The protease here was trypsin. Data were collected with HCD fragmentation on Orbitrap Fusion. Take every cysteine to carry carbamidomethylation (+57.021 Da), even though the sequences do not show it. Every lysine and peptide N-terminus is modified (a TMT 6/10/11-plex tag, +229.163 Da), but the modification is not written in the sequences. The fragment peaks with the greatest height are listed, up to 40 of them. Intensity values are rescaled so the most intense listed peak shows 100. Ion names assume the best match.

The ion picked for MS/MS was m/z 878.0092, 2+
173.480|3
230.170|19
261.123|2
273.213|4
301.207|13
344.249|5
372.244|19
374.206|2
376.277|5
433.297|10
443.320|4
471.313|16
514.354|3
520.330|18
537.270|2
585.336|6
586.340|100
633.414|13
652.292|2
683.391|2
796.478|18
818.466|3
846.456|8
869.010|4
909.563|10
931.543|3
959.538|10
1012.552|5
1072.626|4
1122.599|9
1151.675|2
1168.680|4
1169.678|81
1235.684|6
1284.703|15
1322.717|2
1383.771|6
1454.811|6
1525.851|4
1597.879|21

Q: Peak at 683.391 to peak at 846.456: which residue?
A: That is a gap of 163.065, so it matches tyrosine (Y) (residue mass 163.063).

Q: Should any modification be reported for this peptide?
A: No, none to report.

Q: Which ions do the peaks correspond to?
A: y1 = 376.28; y2 = 433.30; y3 = 520.33; y4 = 633.41; y5 = 796.48; y6 = 909.56; y7 = 1072.63; y8 = 1169.68; y9 = 1284.70; y10 = 1383.77; y11 = 1454.81; b1 = 301.21; b2 = 372.24; b3 = 471.31; b4 = 586.34; b5 = 683.39; b6 = 846.46; b7 = 959.54; b8 = 1122.60; b9 = 1235.68; b10 = 1322.72; y8-H2O = 1151.68; a1 = 273.21; a2 = 344.25; a3 = 443.32; a6 = 818.47; a7 = 931.54; prec-H2O++ = 869.01; int PY = 261.12; int PYL = 374.21; int PYLY = 537.27; cleaved tag = 230.17

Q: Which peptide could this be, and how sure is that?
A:
#1 AAVDPYLYLSGK [99%]

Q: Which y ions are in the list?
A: y1, y2, y3, y4, y5, y6, y7, y8, y9, y10 and y11.

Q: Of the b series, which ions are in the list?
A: b1, b2, b3, b4, b5, b6, b7, b8, b9 and b10.

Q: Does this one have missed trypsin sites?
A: None were missed.